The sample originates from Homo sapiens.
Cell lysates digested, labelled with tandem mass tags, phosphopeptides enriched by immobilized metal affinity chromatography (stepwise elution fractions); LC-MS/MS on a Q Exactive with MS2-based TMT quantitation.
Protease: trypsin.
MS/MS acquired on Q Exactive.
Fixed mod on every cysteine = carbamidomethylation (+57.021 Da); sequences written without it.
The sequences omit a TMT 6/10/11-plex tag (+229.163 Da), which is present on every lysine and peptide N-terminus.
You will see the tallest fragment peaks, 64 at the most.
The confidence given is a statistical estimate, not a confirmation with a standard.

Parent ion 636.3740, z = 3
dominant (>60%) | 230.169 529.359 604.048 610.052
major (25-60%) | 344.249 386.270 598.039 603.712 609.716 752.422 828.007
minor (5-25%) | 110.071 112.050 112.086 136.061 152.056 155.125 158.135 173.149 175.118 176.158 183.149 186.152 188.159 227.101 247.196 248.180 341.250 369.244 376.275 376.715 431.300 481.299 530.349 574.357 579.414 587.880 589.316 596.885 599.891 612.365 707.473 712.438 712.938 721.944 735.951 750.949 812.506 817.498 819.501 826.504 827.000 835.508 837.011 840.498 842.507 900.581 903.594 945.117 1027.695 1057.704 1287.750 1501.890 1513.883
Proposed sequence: RPEAS[+79.9663]PVQKK (0.99)
Calculated monoisotopic mass: 1906.1010 Da
Precursor mass error: -0.4 ppm
Share of listed intensity explained: 32%
Bond coverage: 5 of 9
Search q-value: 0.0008
From protein: MAP7 domain-containing protein 1 (MAP7D1, Q3KQU3)
Organism: Homo sapiens
Peak annotations:
immonium R-NH3: 112.086
whole tag: 230.169
y1+: 376.275
b5-H3PO4++: 376.715
b1+: 386.270
y3++: 431.300
y5++: 529.359
precursor-H3PO4+++: 603.712
b3+: 612.365
y9-H3PO4++: 712.438
y9-H3PO4++ iso1: 712.938
b5-H3PO4+: 752.422
y5+: 1057.704